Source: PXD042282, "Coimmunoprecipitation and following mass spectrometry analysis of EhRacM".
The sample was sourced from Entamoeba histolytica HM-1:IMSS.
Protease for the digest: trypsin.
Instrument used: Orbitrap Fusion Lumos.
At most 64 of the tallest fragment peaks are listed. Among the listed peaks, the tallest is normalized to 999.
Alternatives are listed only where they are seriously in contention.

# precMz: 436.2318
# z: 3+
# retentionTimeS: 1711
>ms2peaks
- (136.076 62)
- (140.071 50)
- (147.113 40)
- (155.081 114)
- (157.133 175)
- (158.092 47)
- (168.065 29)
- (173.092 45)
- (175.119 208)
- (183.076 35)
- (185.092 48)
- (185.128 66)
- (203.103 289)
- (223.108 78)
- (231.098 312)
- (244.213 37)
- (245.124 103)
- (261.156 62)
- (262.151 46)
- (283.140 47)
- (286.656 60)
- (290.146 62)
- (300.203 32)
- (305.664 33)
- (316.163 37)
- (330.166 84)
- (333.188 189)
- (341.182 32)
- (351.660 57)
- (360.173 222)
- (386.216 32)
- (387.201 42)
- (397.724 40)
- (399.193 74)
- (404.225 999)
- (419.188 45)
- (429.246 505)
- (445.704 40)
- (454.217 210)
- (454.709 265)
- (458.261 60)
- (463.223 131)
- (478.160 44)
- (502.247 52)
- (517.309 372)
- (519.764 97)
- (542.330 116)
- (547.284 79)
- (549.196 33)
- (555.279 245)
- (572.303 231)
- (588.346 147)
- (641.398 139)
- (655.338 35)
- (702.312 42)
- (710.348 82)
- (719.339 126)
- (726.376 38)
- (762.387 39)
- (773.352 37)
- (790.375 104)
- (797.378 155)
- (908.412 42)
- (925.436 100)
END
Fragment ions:
404.225,y4
517.309,y5
555.279,b5-NH3
572.303,b5
360.173,b6²⁺
175.119,y1
333.188,y3
157.133,internal-AI-CO
588.346,y6
719.339,b6
790.375,b7
245.124,y2-NH3
185.128,internal-AI
286.656,b5²⁺
458.261,b4
351.660,b6-NH3²⁺
158.092,y1-NH3
262.151,y2
478.160,internal-TDNM(+15.99)
387.201,y4-NH3
702.312,b6-NH3
726.376,b7-CH4SO
773.352,b7-NH3
316.163,y3-NH3
655.338,b6-CH4SO
386.216,y4-H2O
Suggested sequence: KITDNM(+15.99)AIAASR
Posterior probability: 99%
Competing matches: none close
Elemental formula: C53H95N17O19S
Calculated monoisotopic mass: 1305.6711 Da
Precursor error: +1.9 ppm
Cleavages seen: 8 of 11
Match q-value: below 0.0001
Neutral mass: 1305.674 Da
Order taken from the database: K1-D4
Another precursor seems to contribute: TEVIPANK/2 at m/z 436.25, with y1 147.113, b2 231.098, y2 261.156, b3 330.166, y4 429.246, y5 542.330, y6 641.398